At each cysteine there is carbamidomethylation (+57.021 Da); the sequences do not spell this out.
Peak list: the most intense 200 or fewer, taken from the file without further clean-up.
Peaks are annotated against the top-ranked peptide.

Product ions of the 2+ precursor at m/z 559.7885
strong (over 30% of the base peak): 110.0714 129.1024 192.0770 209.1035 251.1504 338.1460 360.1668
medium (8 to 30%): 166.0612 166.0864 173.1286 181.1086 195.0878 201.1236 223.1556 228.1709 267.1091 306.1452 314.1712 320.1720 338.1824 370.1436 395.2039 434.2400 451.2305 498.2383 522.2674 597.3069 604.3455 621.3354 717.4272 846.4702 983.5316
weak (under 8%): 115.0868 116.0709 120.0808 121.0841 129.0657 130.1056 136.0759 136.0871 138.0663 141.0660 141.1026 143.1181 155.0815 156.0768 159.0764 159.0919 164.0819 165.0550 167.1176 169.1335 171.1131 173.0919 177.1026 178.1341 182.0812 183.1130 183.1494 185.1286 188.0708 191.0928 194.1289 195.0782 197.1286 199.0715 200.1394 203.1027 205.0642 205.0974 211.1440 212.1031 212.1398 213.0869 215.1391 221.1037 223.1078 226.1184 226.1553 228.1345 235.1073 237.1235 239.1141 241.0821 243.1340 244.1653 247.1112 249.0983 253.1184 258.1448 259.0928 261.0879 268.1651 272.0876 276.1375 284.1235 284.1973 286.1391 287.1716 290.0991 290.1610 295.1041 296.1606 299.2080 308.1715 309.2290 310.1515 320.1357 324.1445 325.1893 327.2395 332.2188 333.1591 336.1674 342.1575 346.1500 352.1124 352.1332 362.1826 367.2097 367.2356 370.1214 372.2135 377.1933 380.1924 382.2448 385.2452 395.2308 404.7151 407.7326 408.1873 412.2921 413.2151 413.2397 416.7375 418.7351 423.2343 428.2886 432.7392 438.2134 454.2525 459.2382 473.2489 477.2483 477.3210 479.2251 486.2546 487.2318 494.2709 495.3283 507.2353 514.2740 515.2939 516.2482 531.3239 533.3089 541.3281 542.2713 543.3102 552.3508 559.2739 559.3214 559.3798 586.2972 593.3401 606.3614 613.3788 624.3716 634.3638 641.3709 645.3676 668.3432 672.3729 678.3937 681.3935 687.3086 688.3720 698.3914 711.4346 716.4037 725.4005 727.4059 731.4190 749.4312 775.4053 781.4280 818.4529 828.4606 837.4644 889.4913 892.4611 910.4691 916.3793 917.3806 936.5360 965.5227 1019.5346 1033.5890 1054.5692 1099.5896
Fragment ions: y1 +F 166.09, y2 +G 223.11, y3 +M[Oxidation] 370.14, y4 +K 498.24, y5 +V 597.31, y6 +A 668.34, y7 +I 781.43, y8 +E 910.47, b2 +AH 209.10, b3 +E 338.15, b4 +I 451.23, b5 +A 522.27, b6 +V 621.34, b7 +K 749.43, b9^2+ +M[Oxidation]G 477.25, y2-18 205.10, y3-64 306.15, y3-18 352.13, y4-64 434.24, y5-64 533.31, y6-64 604.35, y7-64 717.43, y8-64 846.47, y8-18 892.46, y9-64 983.53, b2-18 191.09, b3-18 320.14, b7-18 731.42, b9-64 889.49, a2 181.11, a3 310.15, a4 423.23, a5 494.27, a6 593.34, int. IAV 284.20, int. EIA-18 296.16, int. AVK 299.21, int. EIA 314.17, int. KM[Oxidation]G 333.16, int. HEI-18 362.18, int. HEI 380.19, int. IAVK 412.29, int. EIAV 413.24, imm. H 110.07, imm. F 120.08, imm. F isotope 121.08
Peptide: AHEIAVKM[Oxidation]GF [99%]
PTMs: oxidation on M8 | Elemental formula: C50H79N13O14S | Error: +3.1 ppm | Bonds covered: 8 of 9 | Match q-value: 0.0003 | From protein: Succinate--CoA ligase [ADP-forming] subunit beta, mitochondrial (suca-1, P53588) | Measured neutral mass: 1117.562 Da | Residues whose order the peaks leave open: A1-H2

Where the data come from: The sample originates from Caenorhabditis elegans. Proteolysis was carried out with chymotrypsin.